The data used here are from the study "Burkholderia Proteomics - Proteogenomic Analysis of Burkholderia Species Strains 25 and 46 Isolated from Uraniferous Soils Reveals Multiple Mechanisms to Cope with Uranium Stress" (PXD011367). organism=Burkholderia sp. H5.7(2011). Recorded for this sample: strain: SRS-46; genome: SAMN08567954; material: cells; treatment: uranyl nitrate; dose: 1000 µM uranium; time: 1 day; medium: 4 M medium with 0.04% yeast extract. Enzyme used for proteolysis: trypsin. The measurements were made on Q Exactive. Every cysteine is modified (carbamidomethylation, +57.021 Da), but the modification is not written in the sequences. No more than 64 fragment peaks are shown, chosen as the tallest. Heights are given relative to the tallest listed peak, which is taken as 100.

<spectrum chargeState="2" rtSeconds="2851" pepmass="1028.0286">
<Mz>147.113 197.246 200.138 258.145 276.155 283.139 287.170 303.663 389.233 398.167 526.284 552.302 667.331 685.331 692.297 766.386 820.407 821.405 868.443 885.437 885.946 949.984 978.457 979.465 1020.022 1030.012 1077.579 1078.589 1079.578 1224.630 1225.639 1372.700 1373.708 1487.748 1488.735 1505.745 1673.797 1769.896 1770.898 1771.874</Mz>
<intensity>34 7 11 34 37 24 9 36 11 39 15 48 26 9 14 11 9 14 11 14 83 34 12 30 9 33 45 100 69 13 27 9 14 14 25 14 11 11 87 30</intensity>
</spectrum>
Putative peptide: SAKPGQDFFPLTVDYLEK
Match confidence: tentative, 50%
Other possibilities: SAKPGQDFFPLTVDYIEK, tentative, 50%
I/L variants: identical fragment masses.
Fragment annotation (first sequence): 147.113 = y1, 276.155 = y2, 389.233 = y3, 552.302 = y4, 667.331 = y5, 766.386 = y6, 1077.579 = y9, 1224.630 = y10, 287.170 = b3, 978.457 = b9, 258.145 = y2-18, 283.139 = internal PGQ, 398.167 = internal PGQD, 526.284 = internal PLTVD, 692.297 = internal PGQDFF